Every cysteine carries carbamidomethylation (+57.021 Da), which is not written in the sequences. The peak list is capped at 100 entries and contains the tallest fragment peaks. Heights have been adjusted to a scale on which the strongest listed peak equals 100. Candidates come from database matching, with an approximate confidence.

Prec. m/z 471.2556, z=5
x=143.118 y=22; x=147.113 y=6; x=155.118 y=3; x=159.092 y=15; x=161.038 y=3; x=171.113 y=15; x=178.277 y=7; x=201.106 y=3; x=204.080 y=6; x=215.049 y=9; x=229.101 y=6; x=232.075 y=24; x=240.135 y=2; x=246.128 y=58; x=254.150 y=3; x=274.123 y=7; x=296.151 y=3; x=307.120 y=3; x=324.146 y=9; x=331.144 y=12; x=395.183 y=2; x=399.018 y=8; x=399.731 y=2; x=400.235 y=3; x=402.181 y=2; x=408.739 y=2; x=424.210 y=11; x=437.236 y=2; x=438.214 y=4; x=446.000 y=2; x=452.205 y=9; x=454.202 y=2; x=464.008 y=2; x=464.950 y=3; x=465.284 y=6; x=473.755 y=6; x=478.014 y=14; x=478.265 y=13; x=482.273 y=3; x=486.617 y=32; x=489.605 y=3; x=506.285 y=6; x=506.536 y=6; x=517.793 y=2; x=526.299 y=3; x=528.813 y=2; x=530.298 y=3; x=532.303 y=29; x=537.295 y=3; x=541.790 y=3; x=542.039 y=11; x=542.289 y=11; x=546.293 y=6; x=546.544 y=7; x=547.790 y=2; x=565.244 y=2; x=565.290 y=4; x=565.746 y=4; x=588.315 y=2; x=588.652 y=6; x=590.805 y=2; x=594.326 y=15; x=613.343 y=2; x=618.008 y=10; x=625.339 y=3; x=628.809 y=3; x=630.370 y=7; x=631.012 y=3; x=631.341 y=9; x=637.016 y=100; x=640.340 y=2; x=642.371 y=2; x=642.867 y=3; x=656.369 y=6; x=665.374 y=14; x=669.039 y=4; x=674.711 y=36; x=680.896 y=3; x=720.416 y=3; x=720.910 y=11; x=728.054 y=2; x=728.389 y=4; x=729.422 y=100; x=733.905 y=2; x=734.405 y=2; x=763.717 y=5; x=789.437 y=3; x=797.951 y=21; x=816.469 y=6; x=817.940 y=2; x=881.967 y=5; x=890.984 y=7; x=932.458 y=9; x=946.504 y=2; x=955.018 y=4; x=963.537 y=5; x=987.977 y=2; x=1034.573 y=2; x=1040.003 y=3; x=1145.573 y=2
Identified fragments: a2 (143.118), y1 (147.113), imm(W) (159.092), b2 (171.113), AC-28 internal (204.080), AC internal (232.075), CI-28 internal (246.128), CI internal (274.123), WH-28 internal (296.151), WH internal (324.146), b3 (331.144), AWH internal (395.183), y8-18^2 (399.731), ACIG internal (402.181), y8^2 (408.739), y20^5 (437.236), GAWH internal (452.205), y9-17^2 (473.755), y9^2 (482.273), y14^3 (486.617), y10^2 (517.793), y15^3 (532.303), y16^3 (594.326), y6-17 (613.343), y17^3 (618.008), y6 (630.370), y18^3 (637.016), PARVAF internal (642.371), y19^3 (674.711), y13^2 (680.896), y14-18^2 (720.416), y14-17^2 (720.910), y20^3 (728.054), y20^3+i (728.389), y14^2 (729.422), y15-17^2 (789.437), y15^2 (797.951), y8 (816.469), y16^2 (890.984), y9-17 (946.504), y18^2 (955.018), y9 (963.537), y10 (1034.573)
Candidate: VACIGAWHPARVAFSVARAGQK (confident)
Formula: C105H166N34O26S
Cleavages seen: 13 of 21
Order not fixed by the main ion series: V1-A2, A10-V12, S15-V16, A17-Q21

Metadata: The study covers Homo sapiens and Mus musculus. The proteins were cleaved with trypsin. Spectra from Orbitrap Fusion Lumos, fragmentation method HCD.